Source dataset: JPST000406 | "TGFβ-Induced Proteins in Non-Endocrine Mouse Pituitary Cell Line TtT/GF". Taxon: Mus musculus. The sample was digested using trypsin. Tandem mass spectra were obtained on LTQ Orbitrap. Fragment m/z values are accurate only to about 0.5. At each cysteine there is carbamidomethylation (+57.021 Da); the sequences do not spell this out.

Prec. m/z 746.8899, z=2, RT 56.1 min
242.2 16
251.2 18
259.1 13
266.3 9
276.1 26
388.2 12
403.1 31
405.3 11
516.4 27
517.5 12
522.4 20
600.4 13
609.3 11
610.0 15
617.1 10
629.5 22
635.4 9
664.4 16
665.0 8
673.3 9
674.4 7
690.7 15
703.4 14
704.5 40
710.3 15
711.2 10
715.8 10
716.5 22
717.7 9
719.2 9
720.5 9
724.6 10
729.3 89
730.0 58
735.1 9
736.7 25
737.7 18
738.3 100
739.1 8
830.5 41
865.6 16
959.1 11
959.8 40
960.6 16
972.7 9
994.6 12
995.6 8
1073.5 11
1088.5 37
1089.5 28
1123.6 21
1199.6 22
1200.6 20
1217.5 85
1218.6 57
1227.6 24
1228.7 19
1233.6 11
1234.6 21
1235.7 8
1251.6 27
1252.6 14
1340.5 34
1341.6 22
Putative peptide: FQEEENSLLHLK(+6)
Estimated confidence: 0.99
Runners-up: none close
Calculated mass: 1491.7665 Da | Mass error: -0.8 ppm | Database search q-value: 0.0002 | From protein: Serum paraoxonase/arylesterase 2 (Pon2, Q62086) | Position in protein: 145-156 | Observed mass: 1491.765 Da | Residues the ladder does not order: none
Identified fragments:
| m/z | ion |
|---|---|
| 259.1 | b2-NH3 |
| 266.3 | y2 |
| 276.1 | b2 |
| 388.2 | b3-NH3 |
| 403.1 | y3 |
| 405.3 | b3 |
| 516.4 | y4 |
| 517.5 | y4 13C |
| 609.3 | y10^2 |
| 629.5 | y5 |
| 673.3 | y11^2 |
| 716.5 | y6 |
| 717.7 | y6 13C |
| 738.3 | precursor-H2O^2 |
| 830.5 | y7 |
| 959.8 | y8 |
| 960.6 | y8 13C |
| 1073.5 | b9-NH3 |
| 1088.5 | y9 |
| 1089.5 | y9 13C |
| 1199.6 | y10-H2O or a10 |
| 1217.5 | y10 |
| 1218.6 | y10 13C |
| 1227.6 | b10 |
| 1228.7 | b10 13C |
| 1340.5 | b11 |
| 1341.6 | b11 13C |